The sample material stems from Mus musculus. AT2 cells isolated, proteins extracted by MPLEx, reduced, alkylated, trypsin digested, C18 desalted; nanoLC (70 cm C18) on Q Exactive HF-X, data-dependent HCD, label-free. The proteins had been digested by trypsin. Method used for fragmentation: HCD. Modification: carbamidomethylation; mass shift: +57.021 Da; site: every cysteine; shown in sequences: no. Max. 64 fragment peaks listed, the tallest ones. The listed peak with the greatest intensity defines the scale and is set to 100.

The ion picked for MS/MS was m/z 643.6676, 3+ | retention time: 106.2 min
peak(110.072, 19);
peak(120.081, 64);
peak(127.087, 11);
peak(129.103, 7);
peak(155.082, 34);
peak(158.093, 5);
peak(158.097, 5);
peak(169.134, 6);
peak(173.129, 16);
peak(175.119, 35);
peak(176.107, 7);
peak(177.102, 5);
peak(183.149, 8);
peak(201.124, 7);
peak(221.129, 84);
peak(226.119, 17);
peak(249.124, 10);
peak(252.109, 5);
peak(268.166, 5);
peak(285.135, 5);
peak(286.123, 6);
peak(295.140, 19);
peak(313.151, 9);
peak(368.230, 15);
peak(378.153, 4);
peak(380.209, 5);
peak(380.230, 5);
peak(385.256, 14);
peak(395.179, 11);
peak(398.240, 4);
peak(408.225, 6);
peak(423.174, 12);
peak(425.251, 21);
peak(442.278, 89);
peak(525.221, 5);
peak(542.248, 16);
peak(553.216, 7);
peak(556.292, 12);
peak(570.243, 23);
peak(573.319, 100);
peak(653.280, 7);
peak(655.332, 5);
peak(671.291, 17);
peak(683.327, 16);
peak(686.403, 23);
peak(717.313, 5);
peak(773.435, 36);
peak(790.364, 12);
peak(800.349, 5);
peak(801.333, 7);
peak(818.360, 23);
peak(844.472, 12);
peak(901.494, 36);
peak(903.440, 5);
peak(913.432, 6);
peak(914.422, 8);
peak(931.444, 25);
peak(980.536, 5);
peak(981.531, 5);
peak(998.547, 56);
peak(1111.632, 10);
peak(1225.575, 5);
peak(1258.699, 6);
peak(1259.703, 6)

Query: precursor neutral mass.
Neutral mass = 3 × (m/z − 1.00728) = 1927.981 Da.

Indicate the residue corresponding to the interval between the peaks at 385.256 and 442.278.
Observed 57.022, residue mass 57.021, matched to glycine (G).

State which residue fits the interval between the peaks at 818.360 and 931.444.
The gap amounts to 113.084; the matching residue is leucine or isoleucine (L/I) at residue mass 113.084.

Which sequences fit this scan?
TFGNNHFLPGASLMGPLR
Assignment confidence: 99%

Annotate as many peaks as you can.
110.072 immonium H, 120.081 immonium F, 127.087 int. PG-CO, 155.082 int. PG, 158.093 y1-NH3, 173.129 int. SL-CO, 175.119 y1, 201.124 int. SL, 221.129 a2, 226.119 int. PGA, 249.124 b2, 252.109 int. NH, 268.166 int. LPG, 285.135 int. HF, 286.123 int. MGP, 313.151 int. PGAS, 368.230 y3-NH3, 385.256 y3, 423.174 int. GNNH, 425.251 y4-NH3, 442.278 y4, 556.292 y5-NH3, 573.319 y5, 653.280 b6-H2O, 671.291 b6, 686.403 y6, 773.435 y7, 790.364 a7, 800.349 b7-H2O, 801.333 b7-NH3, 818.360 b7, 844.472 y8, 901.494 y9, 913.432 b8-H2O, 914.422 b8-NH3, 931.444 b8, 980.536 y10-H2O, 981.531 y10-H2O M+1, 998.547 y10, 1111.632 y11, 1225.575 b12-H2O, 1258.699 y12, 1259.703 y12 M+1

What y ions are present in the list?
y1, y3, y4, y5, y6, y7, y8, y9, y10, y11 and y12.

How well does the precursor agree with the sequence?
Error +4.3 ppm vs. calculated m/z 643.6648.

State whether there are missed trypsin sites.
Zero missed sites.

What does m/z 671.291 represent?
Peak m/z 671.291 -> b6: the first 6 residues (TFGNNH), charge 1+.